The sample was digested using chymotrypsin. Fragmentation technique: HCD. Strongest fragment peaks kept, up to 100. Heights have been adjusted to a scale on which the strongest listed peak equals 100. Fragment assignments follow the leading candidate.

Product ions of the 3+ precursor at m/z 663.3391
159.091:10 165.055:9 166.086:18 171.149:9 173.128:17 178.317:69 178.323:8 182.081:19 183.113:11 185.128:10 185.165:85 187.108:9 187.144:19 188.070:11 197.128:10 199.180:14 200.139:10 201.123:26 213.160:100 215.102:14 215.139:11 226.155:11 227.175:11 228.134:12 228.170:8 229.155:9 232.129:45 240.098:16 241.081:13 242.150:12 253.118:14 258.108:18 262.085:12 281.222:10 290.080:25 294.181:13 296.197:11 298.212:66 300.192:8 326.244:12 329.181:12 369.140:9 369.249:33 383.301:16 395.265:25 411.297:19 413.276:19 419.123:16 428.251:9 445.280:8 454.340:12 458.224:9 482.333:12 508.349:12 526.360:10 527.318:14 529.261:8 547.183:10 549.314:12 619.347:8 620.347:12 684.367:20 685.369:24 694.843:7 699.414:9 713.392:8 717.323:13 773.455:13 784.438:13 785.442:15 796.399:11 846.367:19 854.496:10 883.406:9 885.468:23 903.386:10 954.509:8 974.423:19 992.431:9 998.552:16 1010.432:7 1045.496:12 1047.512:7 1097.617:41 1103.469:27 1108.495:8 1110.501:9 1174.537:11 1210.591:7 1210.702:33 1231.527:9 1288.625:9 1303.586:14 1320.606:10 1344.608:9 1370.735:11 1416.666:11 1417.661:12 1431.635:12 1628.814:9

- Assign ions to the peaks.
  213.160: b2 | 185.165: a2 | 232.129: y2 | 1097.617: b10 | 1210.702: b11 | 395.265: b4-H2O | 413.276: b4 | 419.123: internal-C(cam)EE | 215.102: y2-NH3 | 326.244: b3 | 549.314: b10++ | 329.181: internal-SLQ | 508.349: b5-H2O | 1370.735: b12 | 547.183: internal-C(cam)EEQ | 854.496: b8 | 526.360: b5 | 458.224: internal-SLQE | 428.251: internal-AKDI | 1628.814: b14

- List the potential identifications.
  1) VLISLQEAKDIC(cam)EEQVN [99%]

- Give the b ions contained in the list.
  b2, b3, b4, b5, b8, b10, b11, b12 and b14.

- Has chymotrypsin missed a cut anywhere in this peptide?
  2: after L2 and L5.

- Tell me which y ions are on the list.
  y2.

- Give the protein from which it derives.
  Complement C3 (C3, P01024), residues 1147 to 1163.